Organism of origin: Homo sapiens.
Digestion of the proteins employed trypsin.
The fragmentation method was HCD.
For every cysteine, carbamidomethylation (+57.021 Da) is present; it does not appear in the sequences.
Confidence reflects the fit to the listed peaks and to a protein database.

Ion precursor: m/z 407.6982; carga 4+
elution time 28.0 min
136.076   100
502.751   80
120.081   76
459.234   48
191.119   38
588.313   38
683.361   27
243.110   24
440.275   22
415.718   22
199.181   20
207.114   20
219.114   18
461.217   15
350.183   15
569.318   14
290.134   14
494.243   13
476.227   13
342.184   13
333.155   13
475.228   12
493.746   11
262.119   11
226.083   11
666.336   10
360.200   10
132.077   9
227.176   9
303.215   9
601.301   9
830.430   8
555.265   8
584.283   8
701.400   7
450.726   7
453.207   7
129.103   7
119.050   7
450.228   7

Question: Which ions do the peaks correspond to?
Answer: 120.081 is imm. F, 129.103 is y1-H2O, 136.076 is imm. Y, 191.119 is a2, 219.114 is b2, 243.110 is internal NQ, 262.119 is internal FN, 303.215 is y2, 333.155 is b3, 342.184 is y5++, 415.718 is y6++, 440.275 is y3, 450.228 is y7-H2O++, 450.726 is y7-NH3++, 459.234 is y7++, 461.217 is b4, 493.746 is y8-H2O++, 494.243 is y8-NH3++, 502.751 is y8++, 569.318 is y4, 584.283 is y9++, 666.336 is y5-NH3, 683.361 is y5, 830.430 is y6

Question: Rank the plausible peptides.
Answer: AFNQYSSFNEHRK - 99%

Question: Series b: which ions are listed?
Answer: b2, b3 and b4.

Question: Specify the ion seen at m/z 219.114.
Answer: The ion b2 accounts for m/z 219.114: the first 2 residues (AF), charge 1+.